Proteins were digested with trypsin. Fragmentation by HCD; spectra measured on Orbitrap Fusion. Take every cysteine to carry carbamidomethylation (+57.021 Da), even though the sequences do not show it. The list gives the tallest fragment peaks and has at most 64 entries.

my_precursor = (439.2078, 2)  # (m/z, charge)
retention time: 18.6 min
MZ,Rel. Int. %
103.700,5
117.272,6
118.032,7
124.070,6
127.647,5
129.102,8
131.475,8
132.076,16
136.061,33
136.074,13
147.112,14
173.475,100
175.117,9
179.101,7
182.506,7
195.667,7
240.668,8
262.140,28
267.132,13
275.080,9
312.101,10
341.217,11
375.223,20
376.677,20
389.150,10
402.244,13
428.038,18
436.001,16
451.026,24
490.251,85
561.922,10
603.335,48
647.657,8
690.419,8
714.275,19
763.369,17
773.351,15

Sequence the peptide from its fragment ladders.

The precursor has m/z 439.2078 and charge 2+, which gives a neutral mass of 876.401 Da.

y series from the C-terminal end, starting value H2O + H+ (19.018):
y1 147.112: +128.094 = K
y2 262.140: +115.028 = D
y3 375.223: +113.083 = L/I
y4 490.251: +115.028 = D
y5 603.335: +113.084 = L/I
y6 763.369: +160.034 = C(+57.02)
What remains between the final y ion and the whole peptide (MH+)? 114.04 = N

Result: NCIDLDK, 876.401 Da (calculated). These steps cannot tell L from I.

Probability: 99%
Peak labels: y_1-H2O = 129.10, y_1 = 147.11, y_2 = 262.14, b_2 = 275.08, y_3 = 375.22, int CID = 389.15, y_4 = 490.25, y_5 = 603.34, b_6-NH3 = 714.28, y_6 = 763.37